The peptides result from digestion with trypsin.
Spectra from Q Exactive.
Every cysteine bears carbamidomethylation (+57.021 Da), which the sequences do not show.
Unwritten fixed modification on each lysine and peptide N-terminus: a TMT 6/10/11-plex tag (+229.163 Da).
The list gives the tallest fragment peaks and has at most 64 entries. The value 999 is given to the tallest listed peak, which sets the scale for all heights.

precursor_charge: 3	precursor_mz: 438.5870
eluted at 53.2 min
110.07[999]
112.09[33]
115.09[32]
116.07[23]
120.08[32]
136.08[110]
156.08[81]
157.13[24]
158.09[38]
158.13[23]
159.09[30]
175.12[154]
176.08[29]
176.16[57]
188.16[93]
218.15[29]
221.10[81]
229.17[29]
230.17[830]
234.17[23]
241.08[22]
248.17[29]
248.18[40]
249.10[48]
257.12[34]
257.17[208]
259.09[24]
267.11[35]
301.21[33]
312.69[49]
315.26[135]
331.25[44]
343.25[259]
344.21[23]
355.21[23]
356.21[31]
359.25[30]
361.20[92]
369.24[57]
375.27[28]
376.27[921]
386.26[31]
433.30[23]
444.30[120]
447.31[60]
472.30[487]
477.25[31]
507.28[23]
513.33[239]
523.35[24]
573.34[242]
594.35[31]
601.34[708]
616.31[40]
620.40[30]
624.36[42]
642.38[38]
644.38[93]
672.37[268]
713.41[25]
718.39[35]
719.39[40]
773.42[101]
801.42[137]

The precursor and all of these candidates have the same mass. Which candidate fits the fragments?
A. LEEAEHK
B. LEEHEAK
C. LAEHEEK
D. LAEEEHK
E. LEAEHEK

The answer is A, LEEAEHK.

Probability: 99%
Peak assignments: {"110.07": "immonium H", "230.17": "tag ion", "241.08": "int(EE-H2O)", "249.10": "int(EH-H2O)", "257.17": "y2++", "259.09": "int(EE)", "267.11": "int(EH)", "312.69": "y3-H2O++", "315.26": "a1", "343.25": "b1", "359.25": "y1-NH3", "376.27": "y1", "444.30": "a2", "472.30": "b2", "477.25": "y6-H2O++", "513.33": "y2", "573.34": "a3", "601.34": "b3", "624.36": "y3-H2O", "642.38": "y3", "644.38": "a4", "672.37": "b4", "713.41": "y4", "773.42": "a5", "801.42": "b5"}